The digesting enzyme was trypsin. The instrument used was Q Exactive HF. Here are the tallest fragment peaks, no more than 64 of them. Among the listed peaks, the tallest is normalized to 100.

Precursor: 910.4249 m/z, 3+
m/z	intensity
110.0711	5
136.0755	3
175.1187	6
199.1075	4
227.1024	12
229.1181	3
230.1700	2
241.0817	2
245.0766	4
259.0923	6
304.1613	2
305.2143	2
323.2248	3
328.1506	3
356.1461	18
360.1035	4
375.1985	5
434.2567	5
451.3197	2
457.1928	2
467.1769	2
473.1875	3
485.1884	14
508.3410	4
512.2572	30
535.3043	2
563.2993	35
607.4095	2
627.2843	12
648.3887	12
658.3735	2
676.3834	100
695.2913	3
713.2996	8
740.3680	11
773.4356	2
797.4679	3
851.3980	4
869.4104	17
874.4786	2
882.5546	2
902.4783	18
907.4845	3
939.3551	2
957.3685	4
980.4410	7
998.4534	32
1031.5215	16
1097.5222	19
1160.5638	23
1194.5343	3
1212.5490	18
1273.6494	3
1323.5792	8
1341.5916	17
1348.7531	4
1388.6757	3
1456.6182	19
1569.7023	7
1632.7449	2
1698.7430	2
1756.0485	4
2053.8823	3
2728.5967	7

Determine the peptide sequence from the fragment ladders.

The precursor, m/z 910.4249 with charge state 3+, has neutral mass 2728.253 Da.

y-ion ladder, read starting at the C-terminus, from H2O plus a proton (19.018):
y1 175.1187: +156.1009 = R
y2 304.1613: +129.0426 = E
y3 375.1985: +71.0372 = A
y4 512.2572: +137.0587 = H
y5 627.2843: +115.0271 = D
y6 740.3680: +113.0837 = L/I
y7 869.4104: +129.0424 = E
y8 998.4534: +129.0430 = E
y9 1097.5222: +99.0688 = V
y10 1212.5490: +115.0268 = D
y11 1341.5916: +129.0426 = E
y12 1456.6182: +115.0266 = maybe D
y13 1569.7023: +113.0841 = L/I
y14 1698.7430: +129.0407 = E
y(n) 2053.8823: +355.1393 = an open gap
Between the last y ion and the whole peptide (MH+): 675.38 = an open gap

b-ion series, N-terminus onward, starting at 1.007 (a proton):
b1 434.2567: +433.2494 = E with the terminal +304.21
b2 563.2993: +129.0426 = E
b3 676.3834: +113.0841 = L/I
b4 773.4356: +97.0522 = P
b5 902.4783: +129.0427 = E
b6 1031.5215: +129.0432 = E
b7 1160.5638: +129.0423 = E
b8 1273.6494: +113.0856 = L/I
b9 1388.6757: +115.0263 = maybe D
b11 1632.7449: +244.0692 = tentatively D + E, or M(+15.99) + P, order unknown

Combined: [+304.2071]-EELPEEEL(115.0263 Da)EDVEELDHAER. These steps give only the mass of each gap. Leu and Ile weigh the same, so both are written L.

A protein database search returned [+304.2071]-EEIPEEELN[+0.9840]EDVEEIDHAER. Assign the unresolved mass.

Gap 115.0263 -> N[+0.9840] (115.027)
Its calculated mass is 2728.252 Da, and the precursor gives 2728.253.

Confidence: 0.99
Fragment matches: imm H at 110.07 | y(1) at 175.12 | PE-CO internal at 199.11 | PE internal at 227.10 | LN[+0.9840] internal at 229.12 | EE-H2O internal at 241.08 | N[+0.9840]E internal at 245.08 | EE internal at 259.09 | y(2) at 304.16 | tag ion at 305.21 | PEE internal at 356.15 | N[+0.9840]ED internal at 360.10 | y(3) at 375.20 | b(1) at 434.26 | LN[+0.9840]ED internal at 473.19 | PEEE internal at 485.19 | y(4) at 512.26 | a(2) at 535.30 | b(2) at 563.30 | y(5) at 627.28 | a(3) at 648.39 | b(3)-H2O at 658.37 | b(3) at 676.38 | PEEELN[+0.9840] internal at 713.30 | y(6) at 740.37 | b(4) at 773.44 | y(7)-H2O at 851.40 | y(7) at 869.41 | a(5) at 874.48 | b(5) at 902.48 | y(8)-H2O at 980.44 | y(8) at 998.45 | b(6) at 1031.52 | y(9) at 1097.52 | b(7) at 1160.56 | y(10)-H2O at 1194.53 | y(10) at 1212.55 | b(8) at 1273.65 | y(11)-H2O at 1323.58 | y(11) at 1341.59 | b(9) at 1388.68 | y(12) at 1456.62 | y(13) at 1569.70 | b(11) at 1632.74 | y(14) at 1698.74 | y(17) at 2053.88